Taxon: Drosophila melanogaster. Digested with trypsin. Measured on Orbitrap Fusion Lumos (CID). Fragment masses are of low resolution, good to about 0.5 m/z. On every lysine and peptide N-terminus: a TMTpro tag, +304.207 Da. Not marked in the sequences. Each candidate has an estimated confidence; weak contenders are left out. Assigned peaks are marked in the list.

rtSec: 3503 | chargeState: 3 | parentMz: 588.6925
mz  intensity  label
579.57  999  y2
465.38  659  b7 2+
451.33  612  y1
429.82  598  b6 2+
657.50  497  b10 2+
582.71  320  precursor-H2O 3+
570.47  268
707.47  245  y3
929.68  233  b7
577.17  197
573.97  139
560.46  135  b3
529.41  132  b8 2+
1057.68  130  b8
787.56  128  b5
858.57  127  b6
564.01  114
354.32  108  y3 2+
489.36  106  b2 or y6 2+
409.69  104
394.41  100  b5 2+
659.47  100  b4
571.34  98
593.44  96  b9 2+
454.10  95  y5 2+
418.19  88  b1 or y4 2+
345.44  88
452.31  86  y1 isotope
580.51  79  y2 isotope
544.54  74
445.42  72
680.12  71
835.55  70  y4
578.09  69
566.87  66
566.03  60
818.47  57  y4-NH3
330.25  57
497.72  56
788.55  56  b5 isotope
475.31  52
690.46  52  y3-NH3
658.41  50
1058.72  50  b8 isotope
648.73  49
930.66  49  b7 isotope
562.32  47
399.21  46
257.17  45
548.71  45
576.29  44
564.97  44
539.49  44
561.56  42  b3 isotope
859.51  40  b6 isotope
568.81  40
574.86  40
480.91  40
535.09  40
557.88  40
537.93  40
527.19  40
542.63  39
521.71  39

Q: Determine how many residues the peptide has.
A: The peptide has 11 residues.

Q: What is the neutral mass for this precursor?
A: Taking the proton mass 1.00728 off the m/z and then multiplying by 3 gives 1763.056 Da.

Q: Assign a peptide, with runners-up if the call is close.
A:
- LAAVQAAQQQK: 0.99

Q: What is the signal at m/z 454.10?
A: That peak, m/z 454.10, is y5 2+: the last 5 residues (AQQQK), charge 2+.